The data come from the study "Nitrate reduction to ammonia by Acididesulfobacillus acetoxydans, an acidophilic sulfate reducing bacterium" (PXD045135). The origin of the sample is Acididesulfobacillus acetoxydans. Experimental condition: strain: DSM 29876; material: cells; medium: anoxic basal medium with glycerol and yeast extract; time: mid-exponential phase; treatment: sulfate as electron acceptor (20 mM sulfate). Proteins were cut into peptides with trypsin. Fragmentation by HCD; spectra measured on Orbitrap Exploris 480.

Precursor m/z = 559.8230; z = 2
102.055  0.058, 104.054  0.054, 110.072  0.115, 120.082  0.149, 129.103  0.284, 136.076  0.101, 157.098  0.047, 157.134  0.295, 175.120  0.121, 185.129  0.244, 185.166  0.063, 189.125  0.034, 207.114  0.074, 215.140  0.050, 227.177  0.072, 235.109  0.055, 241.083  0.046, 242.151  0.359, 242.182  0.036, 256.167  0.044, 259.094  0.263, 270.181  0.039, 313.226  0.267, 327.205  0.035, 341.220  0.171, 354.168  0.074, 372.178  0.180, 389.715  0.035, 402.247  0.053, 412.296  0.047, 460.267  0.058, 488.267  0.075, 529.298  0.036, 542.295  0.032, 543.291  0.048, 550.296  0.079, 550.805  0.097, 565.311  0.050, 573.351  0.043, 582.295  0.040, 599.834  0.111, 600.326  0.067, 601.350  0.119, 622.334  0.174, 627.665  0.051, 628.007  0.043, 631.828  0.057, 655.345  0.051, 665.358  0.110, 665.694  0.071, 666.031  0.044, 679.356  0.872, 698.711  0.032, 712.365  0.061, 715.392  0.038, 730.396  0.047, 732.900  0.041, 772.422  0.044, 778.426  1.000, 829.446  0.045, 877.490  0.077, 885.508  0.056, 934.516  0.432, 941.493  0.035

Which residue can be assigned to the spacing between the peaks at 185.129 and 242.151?
Between the peaks lies a gap of 57.022, matching glycine (G), for which the residue mass is 57.021.

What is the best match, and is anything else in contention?
ALGVVGGYVAGR, probability 99%

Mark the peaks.
175.120 [y1]; 402.247 [y4]; 565.311 [y5]; 622.334 [y6]; 679.356 [y7]; 778.426 [y8]; 389.715 [y8^2+]; 877.490 [y9]; 934.516 [y10]; 185.129 [b2]; 242.151 [b3]; 341.220 [b4]; 157.134 [a2]; 313.226 [a4]; 129.103 [internal GV-28]; 157.098 [internal GV]; 256.167 [internal GVV]; 270.181 [internal LGV]; 136.076 [Y immonium]